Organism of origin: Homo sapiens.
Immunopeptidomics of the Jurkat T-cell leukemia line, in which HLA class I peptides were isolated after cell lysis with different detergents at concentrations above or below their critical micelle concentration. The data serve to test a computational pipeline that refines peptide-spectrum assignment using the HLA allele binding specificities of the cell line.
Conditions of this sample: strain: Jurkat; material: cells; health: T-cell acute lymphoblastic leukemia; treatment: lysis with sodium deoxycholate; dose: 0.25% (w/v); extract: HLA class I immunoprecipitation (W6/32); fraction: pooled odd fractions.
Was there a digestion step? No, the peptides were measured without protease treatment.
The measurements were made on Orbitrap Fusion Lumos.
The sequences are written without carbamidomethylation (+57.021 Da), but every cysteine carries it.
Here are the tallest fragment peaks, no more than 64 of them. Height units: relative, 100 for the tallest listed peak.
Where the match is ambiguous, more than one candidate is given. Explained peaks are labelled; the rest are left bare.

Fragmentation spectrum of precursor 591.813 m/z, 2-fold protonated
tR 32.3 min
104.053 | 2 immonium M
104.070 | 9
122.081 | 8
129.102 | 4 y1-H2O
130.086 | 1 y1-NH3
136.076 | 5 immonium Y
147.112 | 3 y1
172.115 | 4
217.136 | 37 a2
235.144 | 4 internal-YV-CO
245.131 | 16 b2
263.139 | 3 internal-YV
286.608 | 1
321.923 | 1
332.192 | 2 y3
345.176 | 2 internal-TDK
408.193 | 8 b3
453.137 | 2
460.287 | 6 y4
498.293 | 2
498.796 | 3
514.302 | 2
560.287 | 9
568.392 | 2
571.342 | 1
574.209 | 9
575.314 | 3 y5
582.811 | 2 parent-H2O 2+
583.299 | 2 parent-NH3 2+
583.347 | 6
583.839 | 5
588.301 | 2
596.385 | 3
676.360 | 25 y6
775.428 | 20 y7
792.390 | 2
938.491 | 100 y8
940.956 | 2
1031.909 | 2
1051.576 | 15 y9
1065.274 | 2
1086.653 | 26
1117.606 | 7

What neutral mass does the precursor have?
It is 1181.611 Da, since (m/z − 1.00728) × 2 gives that value.

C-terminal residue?
That is lysine (K).

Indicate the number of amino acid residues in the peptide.
It contains 10 residues.

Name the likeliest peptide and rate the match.
MIYVTDKGQK
How sure: 0.99

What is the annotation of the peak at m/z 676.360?
The signal at m/z 676.360 is annotated y6: the last 6 residues (TDKGQK), charge 1+.

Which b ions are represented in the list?
b2 and b3.

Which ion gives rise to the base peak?
m/z 938.491 is assigned as y8, that is, the last 8 residues (YVTDKGQK), charge 1+.

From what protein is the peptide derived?
Probable arginine--tRNA ligase, mitochondrial (RARS2, Q5T160), residues 342 to 351.